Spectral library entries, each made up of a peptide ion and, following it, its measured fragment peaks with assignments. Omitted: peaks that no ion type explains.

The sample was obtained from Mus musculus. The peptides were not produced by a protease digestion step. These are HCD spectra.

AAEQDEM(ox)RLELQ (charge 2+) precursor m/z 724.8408
101.072   0.133 immonium Q
102.056   0.354 immonium E
115.087   0.214 a2
129.066   0.073 y1-H2O
130.050   0.391 y1-NH3
143.082   0.322 b2
147.077   1.000 y1
243.134   0.270 y2-NH3
260.161   0.486 y2
272.124   0.110 b3
595.262   0.070 b10(2+)
658.389   0.070 y5
934.467   0.076 y7
985.496   0.085 y8-CH4SO
1049.494   0.227 y8
1060.474   0.066 b9
1125.519   0.091 b10-CH4SO
1177.554   0.108 y9
1189.517   0.310 b10
1302.601   0.139 b11
Assignment confidence: 0.99

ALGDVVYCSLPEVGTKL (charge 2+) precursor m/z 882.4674
136.076   0.264 immonium Y
157.134   0.617 a2
185.129   0.682 b2
242.150   0.236 b3
260.197   0.148 y2
272.125   0.373 int GDV
286.140   0.280 int LGD
326.171   0.151 int PEV
357.178   0.675 b4
371.193   0.159 int GDVV
385.209   0.262 int LGDV
418.267   0.294 y4
428.251   0.426 a5
438.235   0.161 b5-H2O
456.246   0.578 b5
517.336   0.329 y5
555.314   0.169 b6
612.337   0.195 int PEVGTK
743.431   1.000 y7
943.548   0.210 y9
1046.557   0.486 y10
1209.621   0.898 y11
1308.690   0.484 y12
Assignment confidence: 0.99

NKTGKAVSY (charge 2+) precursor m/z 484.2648
136.076   0.373 immonium Y
182.081   0.677 y1
225.135   0.150 b2-H2O
226.119   0.740 b2-NH3
243.145   0.446 b2
251.103   0.104 y2-H2O
269.113   1.000 y2
287.172   0.152 int KTG
344.193   0.160 b3
356.229   0.098 int GKAV
358.209   0.219 int TGKA
427.243   0.172 y8(2+)
475.259   0.208 precursor-H2O(2+)
475.749   0.229 precursor-NH3(2+)
624.335   0.267 y6
699.415   0.186 b7
707.373   0.095 y7-H2O
725.383   0.686 y7
Assignment confidence: 0.99